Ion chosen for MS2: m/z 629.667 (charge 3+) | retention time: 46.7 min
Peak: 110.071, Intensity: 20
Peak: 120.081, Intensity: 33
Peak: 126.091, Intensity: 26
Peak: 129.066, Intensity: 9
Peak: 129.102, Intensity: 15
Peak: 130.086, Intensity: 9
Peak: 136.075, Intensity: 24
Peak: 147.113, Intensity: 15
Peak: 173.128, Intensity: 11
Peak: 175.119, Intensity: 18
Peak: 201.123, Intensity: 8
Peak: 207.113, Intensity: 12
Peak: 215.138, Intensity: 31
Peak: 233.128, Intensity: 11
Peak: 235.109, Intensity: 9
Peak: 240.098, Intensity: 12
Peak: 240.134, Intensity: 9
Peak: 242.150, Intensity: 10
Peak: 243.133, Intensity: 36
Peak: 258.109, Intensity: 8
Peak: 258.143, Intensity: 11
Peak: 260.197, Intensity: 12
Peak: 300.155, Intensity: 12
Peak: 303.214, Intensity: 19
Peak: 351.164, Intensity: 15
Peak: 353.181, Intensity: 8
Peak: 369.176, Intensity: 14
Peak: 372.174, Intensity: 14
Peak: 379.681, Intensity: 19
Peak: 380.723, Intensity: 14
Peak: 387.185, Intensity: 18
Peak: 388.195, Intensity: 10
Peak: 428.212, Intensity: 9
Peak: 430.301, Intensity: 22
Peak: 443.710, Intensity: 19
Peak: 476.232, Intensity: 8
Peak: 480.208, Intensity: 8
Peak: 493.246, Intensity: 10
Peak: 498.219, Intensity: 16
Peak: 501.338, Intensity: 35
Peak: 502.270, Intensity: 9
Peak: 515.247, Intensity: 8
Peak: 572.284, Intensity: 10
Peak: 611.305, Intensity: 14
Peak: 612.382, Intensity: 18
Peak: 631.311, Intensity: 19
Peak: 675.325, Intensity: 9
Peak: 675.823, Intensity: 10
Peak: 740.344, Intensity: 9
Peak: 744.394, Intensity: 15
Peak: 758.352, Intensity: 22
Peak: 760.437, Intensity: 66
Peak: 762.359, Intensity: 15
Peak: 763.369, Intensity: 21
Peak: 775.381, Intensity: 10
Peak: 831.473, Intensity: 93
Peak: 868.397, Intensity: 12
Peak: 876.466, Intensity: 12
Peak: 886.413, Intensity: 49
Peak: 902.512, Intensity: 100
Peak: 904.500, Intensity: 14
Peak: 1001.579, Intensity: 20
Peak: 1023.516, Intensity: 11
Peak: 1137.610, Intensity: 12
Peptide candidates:
* [Acetyl]-LEESKEQVAAMQAGLLK (0.75)
* LEESK[Acetyl]EQVAAMQAGLLK (0.20)
Positional isomers that this scan does not fully resolve.
Source protein: E3 ubiquitin-protein ligase HECTD3 (HECTD3, Q5T447) | Position in protein: 708-724 | Measured neutral mass: 1885.979 Da
Fragment matches (first sequence):
902.512	y9
831.473	y8
760.437	y7
886.413	b7
501.338	y5
430.301	y4
758.352	b6
1001.579	y10
379.681	b6 2+
443.710	b7 2+
147.113	y1
129.102	y1-H2O
380.723	y7 2+
611.305	b5-H2O
260.197	y2
240.098	internal EQ-H2O
868.397	b7-H2O
258.143	internal KE
242.150	internal VAA
493.246	b8 2+
130.086	y1-NH3
129.066	internal AG
740.344	b6-H2O
240.134	internal KE-H2O
428.212	internal EQVA
258.109	internal EQ

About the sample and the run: The sample comes from Homo sapiens. Proteins were subjected to digestion with trypsin. The peptide ions were fragmented by HCD.